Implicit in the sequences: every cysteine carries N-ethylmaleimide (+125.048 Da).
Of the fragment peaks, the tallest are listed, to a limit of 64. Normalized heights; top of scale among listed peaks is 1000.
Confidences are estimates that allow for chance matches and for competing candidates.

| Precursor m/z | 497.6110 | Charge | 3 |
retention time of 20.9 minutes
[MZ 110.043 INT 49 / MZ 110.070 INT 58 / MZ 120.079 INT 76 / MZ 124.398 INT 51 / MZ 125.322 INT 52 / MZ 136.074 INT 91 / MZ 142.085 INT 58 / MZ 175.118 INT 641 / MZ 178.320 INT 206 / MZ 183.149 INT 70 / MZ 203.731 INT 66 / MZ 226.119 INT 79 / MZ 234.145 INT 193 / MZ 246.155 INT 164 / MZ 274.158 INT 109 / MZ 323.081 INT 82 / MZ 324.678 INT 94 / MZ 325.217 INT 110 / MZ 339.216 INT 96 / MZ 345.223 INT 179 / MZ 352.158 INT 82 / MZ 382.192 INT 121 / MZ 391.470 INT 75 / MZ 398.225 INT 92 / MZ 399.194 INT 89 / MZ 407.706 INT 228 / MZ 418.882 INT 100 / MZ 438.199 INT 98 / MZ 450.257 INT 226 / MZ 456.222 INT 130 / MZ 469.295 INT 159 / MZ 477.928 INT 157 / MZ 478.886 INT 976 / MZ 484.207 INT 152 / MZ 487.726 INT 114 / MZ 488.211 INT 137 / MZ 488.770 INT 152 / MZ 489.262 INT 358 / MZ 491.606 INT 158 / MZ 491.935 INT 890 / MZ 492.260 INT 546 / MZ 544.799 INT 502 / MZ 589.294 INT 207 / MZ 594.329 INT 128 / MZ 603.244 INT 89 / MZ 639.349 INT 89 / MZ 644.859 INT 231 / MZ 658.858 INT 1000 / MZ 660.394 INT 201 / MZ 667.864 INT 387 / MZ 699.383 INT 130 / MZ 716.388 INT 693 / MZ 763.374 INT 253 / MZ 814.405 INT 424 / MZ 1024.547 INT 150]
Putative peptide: RGPRPLPQGEVER
How sure: 0.99
Chemical formula: C63H107N23O19
Theoretical neutral mass: 1489.8114 Da
Explained intensity: 48%
Backbone bonds with an ion: 8 of 12
Stretches of unproven order: P3-R4, P5-L6, P7-Q8, G9-E10
Peaks accounted for: 175.12 y1; 589.29 y5; 814.41 y7; 407.71 y7^2+; 1024.55 y9; 639.35 y11^2+; 667.86 y12^2+; 234.15 b4^2+; 339.22 b6^2+; 544.80 b10^2+; 594.33 b11^2+; 658.86 b12^2+; 399.19 y7-17^2+; 450.26 b4-17; 274.16 b5-17^2+; 660.39 b6-17; 491.61 parent-18^3+; 491.94 parent-17^3+; 226.12 internal PQ

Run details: Organisms in this study: Yarrowia lipolytica and Rhodotorula toruloides. Sample details: strain: IFO0880; material: cells; method: label-free data-dependent acquisition, Orbitrap Fusion Lumos. Digestion was done with trypsin. MS2 fragmentation method: HCD.